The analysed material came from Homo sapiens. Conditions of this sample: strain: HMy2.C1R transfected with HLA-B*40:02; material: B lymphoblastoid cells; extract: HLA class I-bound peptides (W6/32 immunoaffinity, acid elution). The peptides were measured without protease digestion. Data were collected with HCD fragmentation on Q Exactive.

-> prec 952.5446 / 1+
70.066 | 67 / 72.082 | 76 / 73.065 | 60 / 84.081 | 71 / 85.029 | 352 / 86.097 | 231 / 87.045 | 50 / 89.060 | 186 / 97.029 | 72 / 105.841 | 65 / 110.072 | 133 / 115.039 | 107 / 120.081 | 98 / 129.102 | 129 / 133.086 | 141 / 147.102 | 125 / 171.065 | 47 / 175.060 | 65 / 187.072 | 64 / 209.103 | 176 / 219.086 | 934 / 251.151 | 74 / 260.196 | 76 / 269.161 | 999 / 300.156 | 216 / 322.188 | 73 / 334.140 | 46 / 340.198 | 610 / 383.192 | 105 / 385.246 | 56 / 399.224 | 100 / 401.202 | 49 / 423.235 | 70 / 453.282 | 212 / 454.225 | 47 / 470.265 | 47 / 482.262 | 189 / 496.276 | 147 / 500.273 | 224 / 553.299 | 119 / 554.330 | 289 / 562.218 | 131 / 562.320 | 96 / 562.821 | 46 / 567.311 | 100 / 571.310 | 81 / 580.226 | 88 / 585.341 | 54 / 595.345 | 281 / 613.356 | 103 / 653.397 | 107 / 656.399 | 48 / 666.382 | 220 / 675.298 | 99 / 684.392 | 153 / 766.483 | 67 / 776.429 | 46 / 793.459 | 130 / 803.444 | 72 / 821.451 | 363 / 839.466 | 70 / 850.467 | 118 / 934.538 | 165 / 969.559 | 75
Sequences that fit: {"GEIVTIAHL": 0.99}
Formula: C43H73N11O13
Calculated monoisotopic mass: 951.5389 Da
Error: -1.7 ppm
Intensity explained: 57%
Cleavages seen: 7 of 8
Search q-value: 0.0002
Species: Homo sapiens
Measured neutral mass: 951.537 Da
Stretches of unproven order: G1-E2
Matched peaks: 72.082 immonium V; 86.097 immonium L/I; 110.072 immonium H; 187.072 b2; 209.103 AH internal; 251.151 y2-H2O; 269.161 y2; 300.156 b3; 322.188 y3-H2O; 340.198 y3; 385.246 VTIA internal; 399.224 b4; 423.235 TIAH internal; 453.282 y4; 482.262 b5-H2O; 500.273 b5; 554.330 y5; 595.345 b6-H2O; 613.356 b6; 653.397 y6; 656.399 a7; 666.382 b7-H2O; 684.392 b7; 766.483 y7; 793.459 a8; 803.444 b8-H2O; 821.451 b8; 934.538 parent-H2O